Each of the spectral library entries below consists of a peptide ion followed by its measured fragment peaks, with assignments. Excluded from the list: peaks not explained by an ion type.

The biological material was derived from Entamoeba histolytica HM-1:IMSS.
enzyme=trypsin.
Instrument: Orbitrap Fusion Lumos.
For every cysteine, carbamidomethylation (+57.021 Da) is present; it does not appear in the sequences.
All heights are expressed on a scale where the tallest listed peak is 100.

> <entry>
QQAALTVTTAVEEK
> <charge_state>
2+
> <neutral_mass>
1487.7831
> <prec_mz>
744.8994
mz	Rel. Int.	annotation
171.112	7	int(AV)
173.128	10	int(TV-CO)
187.144	7	int(LT-CO)
197.128	7	int(LT-H2O)
201.123	8	int(TV)
215.138	14	int(LT)
229.117	6	int(VE)
239.114	26	b2-H2O+
240.098	54	b2-NH3+
257.124	24	b2+
258.145	15	y2-H2O+
276.156	19	y2+
310.151	14	b3-H2O+
311.135	100	b3-NH3+
328.161	16	b3+
358.159	7	int(VEE)
381.188	15	b4-H2O+
382.172	65	b4-NH3+
387.188	16	y3-H2O+
405.199	20	y3+
494.270	9	b5-H2O+
495.257	6	b5-NH3+
504.267	14	y4+
575.299	13	y5+
596.303	7	b6-NH3+
676.351	15	y6+
735.894	71	precursor-H2O++
777.399	43	y7+
876.466	32	y8+
977.514	85	y9+
1066.588	7	b11-H2O+
1090.602	40	y10+
1161.639	24	y11+
1232.674	40	y12+
END
Confidence: confident

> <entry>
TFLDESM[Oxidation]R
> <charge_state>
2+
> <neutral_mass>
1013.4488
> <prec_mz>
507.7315
mz	Rel. Int.	annotation
120.081	24	Imm-F
158.092	2	y1-NH3+
175.119	15	y1+
221.129	100	a2+
231.112	2	b2-H2O+
249.123	25	b2+
345.188	3	y3-CH4SO+
409.187	4	y3+
474.231	10	y4-CH4SO+
538.228	8	y4+
589.257	24	y5-CH4SO+
653.255	25	y5+
702.340	50	y6-CH4SO+
766.339	29	y6+
849.407	4	y7-CH4SO+
END
Confidence: confident